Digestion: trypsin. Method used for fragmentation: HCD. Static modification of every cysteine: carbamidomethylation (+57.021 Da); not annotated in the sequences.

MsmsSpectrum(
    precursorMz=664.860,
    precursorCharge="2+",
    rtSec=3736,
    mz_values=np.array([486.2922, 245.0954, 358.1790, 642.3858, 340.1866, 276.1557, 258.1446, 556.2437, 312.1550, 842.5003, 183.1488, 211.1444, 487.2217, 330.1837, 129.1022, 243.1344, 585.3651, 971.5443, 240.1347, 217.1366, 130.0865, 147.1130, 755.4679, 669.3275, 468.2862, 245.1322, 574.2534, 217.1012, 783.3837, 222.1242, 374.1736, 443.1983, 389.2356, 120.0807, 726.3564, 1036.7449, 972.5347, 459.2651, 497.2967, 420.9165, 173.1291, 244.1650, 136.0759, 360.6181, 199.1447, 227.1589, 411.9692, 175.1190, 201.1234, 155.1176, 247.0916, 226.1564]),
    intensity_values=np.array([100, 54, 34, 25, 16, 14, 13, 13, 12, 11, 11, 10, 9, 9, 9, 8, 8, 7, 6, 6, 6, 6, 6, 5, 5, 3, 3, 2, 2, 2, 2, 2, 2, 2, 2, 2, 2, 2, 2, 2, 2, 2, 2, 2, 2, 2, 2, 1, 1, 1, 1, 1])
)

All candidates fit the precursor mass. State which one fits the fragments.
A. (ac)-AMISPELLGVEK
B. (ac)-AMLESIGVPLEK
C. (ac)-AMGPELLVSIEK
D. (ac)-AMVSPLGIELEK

B; (ac)-AMLESIGVPLEK. Matching the b and y ions to the spectrum gives 5 for A, 13 for B, 4 for C and 4 for D.

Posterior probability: 99%
Peaks accounted for:
- y1 +K, 147.1130
- y2 +E, 276.1557
- y3 +L, 389.2356
- y4 +P, 486.2922
- y5 +V, 585.3651
- y6 +G, 642.3858
- y7 +I, 755.4679
- y8 +S, 842.5003
- y9 +E, 971.5443
- b2 +(ac)-AM, 245.0954
- b3 +L, 358.1790
- b4 +E, 487.2217
- b5 +S, 574.2534
- y1-H2O, 129.1022
- y1-NH3, 130.0865
- y2-H2O, 258.1446
- y4-H2O, 468.2862
- b5-H2O, 556.2437
- b6-H2O, 669.3275
- b7-H2O, 726.3564
- a2, 217.1012
- a3, 330.1837
- internal-SI-CO, 173.1291
- internal-PL-CO, 183.1488
- internal-SI, 201.1234
- internal-PL, 211.1444
- internal-ML-CO, 217.1366
- internal-LE, 243.1344
- internal-ML, 245.1322
- internal-PLE, 340.1866
- internal-MLE, 374.1736